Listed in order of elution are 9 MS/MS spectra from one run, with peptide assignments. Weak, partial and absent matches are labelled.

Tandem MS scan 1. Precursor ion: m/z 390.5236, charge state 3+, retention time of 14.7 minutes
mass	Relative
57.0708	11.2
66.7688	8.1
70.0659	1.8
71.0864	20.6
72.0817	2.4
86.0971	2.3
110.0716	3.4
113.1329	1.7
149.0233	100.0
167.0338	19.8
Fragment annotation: imm V (72.0817); imm H (110.0716)
Peptide candidates:
#1 THGYHWNVR [60%]

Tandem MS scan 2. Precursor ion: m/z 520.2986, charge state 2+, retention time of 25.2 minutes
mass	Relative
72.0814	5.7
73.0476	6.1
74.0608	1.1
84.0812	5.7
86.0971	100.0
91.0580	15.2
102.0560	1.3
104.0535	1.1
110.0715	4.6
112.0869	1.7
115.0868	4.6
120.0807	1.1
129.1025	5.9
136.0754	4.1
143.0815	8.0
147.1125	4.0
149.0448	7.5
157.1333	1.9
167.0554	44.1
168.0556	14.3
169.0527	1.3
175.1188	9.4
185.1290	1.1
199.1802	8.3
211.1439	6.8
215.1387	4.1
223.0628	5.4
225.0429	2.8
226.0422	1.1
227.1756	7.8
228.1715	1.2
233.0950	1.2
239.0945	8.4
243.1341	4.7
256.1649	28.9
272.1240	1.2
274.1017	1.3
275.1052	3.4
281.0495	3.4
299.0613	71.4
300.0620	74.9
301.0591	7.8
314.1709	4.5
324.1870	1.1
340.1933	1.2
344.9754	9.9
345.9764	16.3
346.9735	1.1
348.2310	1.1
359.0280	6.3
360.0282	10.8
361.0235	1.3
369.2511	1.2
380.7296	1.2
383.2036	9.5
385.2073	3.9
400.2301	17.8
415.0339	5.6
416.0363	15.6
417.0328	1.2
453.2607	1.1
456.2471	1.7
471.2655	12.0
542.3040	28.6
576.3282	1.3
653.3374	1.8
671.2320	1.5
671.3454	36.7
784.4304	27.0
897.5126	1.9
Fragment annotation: y1 (175.1188); y4 (400.2301); y5 (471.2655); y6 (542.3040); y7 (671.3454); y8 (784.4304); y9 (897.5126); b2 (143.0815); b3 (256.1649); b4 (369.2511); y4-NH3 (383.2036); y7-H2O (653.3374); a2 (115.0868); a3 (228.1715); AI-CO internal (157.1333); AI internal (185.1290); IL-CO internal (199.1802); LE-CO internal (215.1387); IL internal (227.1756); LE internal (243.1341); EAA internal (272.1240); LEA internal (314.1709); LEAA internal (385.2073); imm L/I (86.0971); imm E (102.0560); imm R-NH3 (112.0869)
Peptide candidates:
#1 AAILEAAPGAR [99%]

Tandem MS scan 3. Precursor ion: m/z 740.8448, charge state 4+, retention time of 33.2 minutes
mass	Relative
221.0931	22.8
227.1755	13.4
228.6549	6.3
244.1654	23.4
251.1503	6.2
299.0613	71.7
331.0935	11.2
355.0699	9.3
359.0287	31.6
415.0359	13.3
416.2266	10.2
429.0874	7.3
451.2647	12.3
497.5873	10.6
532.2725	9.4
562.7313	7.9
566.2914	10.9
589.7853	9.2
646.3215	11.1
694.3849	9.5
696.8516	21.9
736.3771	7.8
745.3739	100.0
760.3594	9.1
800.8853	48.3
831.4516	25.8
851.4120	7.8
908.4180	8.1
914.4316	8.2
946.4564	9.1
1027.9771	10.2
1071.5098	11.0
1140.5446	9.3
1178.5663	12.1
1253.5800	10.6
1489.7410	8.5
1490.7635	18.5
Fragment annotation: y3 (451.2647); y4 (566.2914); y5 (694.3849); y6 (831.4516); y6²⁺ (416.2266); y8²⁺ (532.2725); y9 (1178.5663); y9²⁺ (589.7853); y10²⁺ (646.3215); y11²⁺ (696.8516); y12 (1489.7410); y12²⁺ (745.3739); b2 (221.0931); y12-H2O²⁺ (736.3771); y13-NH3²⁺ (800.8853); IH internal (251.1503)
Peptide candidates:
#1 GYM(ox)TTIHSYTGDQPTLDTMHKDLYR [90%]

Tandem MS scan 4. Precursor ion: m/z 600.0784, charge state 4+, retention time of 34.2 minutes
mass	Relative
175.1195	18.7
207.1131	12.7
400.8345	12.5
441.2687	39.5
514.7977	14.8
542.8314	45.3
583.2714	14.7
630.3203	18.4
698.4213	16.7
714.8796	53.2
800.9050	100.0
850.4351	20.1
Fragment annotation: y1 (175.1195); y10²⁺ (542.8314); y13²⁺ (714.8796); y15²⁺ (800.9050); y16²⁺ (850.4351); b8 (698.4213)
Peptide candidates:
#1 ASKALAGVVGDNDDQTAGIAIVRR [60%]

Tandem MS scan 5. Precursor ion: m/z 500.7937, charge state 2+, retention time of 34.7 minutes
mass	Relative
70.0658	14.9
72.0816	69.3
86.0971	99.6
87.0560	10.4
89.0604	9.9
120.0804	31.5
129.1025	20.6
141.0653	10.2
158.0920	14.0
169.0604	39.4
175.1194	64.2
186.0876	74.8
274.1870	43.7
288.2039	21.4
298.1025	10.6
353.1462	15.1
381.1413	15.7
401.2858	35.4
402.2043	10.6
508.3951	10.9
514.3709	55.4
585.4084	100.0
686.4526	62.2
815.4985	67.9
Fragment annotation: y1 (175.1194); y2 (288.2039); y3 (401.2858); y4 (514.3709); y5 (585.4084); y6 (686.4526); y7 (815.4985); b2 (186.0876); b2-NH3 (169.0604); b3-NH3 (298.1025); a2 (158.0920); imm L/I (86.0971); imm N (87.0560)
Peptide candidates:
#1 ANETALLLR [99%]

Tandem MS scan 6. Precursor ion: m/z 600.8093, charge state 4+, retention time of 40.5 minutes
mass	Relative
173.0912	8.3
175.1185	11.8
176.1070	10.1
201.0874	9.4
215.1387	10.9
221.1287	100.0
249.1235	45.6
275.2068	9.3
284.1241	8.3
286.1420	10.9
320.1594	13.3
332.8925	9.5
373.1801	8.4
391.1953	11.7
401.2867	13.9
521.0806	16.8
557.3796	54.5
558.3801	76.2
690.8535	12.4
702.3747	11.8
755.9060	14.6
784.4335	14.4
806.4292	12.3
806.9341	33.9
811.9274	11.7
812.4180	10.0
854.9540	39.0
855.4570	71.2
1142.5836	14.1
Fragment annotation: y2 (275.2068); y13²⁺ (755.9060); y14²⁺ (806.4292); y15²⁺ (854.9540); b2 (249.1235); b3 (320.1594); b4 (391.1953); y12-NH3²⁺ (690.8535); a2 (221.1287); y15²⁺ 13C (855.4570)
Peptide candidates:
#1 TFAAETAPTIQEHLNMAEGLKK [90%]

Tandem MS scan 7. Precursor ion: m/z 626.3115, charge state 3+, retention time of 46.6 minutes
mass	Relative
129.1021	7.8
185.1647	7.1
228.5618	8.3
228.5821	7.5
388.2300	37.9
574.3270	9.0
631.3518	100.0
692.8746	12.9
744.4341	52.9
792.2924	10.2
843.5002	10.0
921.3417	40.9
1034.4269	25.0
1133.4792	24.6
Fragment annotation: y4 (388.2300); y6 (574.3270); y7 (631.3518); y8 (744.4341); y9 (843.5002); b7 (792.2924); b8 (921.3417); b9 (1034.4269); b10 (1133.4792)
Peptide candidates:
#1 YPC(cam)GQGEEIVIGSVVGGR [90%]

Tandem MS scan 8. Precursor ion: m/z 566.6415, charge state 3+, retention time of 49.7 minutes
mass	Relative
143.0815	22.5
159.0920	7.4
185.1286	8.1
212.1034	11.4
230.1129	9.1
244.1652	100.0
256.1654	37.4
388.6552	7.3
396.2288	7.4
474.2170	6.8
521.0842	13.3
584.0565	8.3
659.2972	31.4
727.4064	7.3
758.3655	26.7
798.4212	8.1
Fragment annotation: y2 (244.1652); y4 (474.2170); y6 (659.2972); y7 (758.3655); b2 (143.0815); b3 (256.1654); AL internal (185.1286); AAS-H2O internal (212.1034); AAS internal (230.1129)
Peptide candidates:
#1 AALLAASAASLVNADDPK [90%]

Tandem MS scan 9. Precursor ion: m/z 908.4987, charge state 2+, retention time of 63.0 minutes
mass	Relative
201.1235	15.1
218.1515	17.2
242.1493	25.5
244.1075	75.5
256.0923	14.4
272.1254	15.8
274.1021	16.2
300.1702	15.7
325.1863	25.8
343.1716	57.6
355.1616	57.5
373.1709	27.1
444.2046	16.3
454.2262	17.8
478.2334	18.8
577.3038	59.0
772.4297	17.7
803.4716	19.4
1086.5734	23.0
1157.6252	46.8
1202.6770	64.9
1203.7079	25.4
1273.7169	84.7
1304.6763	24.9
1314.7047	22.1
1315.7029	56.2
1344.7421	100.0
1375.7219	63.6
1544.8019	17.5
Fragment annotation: y4 (478.2334); y5 (577.3038); y7 (803.4716); y11 (1202.6770); y12 (1273.7169); y13 (1344.7421); b3 (272.1254); b4 (373.1709); b4-H2O (355.1616); b5-H2O (454.2262); TV internal (201.1235); VAA internal (242.1493); GDT-H2O internal (256.0923); GDT internal (274.1021)
Peptide candidates:
#1 VGDTVAAGQTLLIVEAMK [90%]

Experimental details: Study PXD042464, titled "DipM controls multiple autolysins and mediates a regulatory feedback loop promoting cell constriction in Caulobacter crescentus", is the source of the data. The sample under study is from Caulobacter vibrioides. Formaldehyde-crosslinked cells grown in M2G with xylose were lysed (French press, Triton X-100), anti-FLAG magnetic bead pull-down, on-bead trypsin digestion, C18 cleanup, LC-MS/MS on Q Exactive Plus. Recorded for this sample: strain: NA1000 derivative; material: cells; extract: anti-FLAG co-immunoprecipitation after formaldehyde crosslinking. Proteins were cut into peptides with trypsin. Which instrument and fragmentation? Q Exactive Plus and HCD.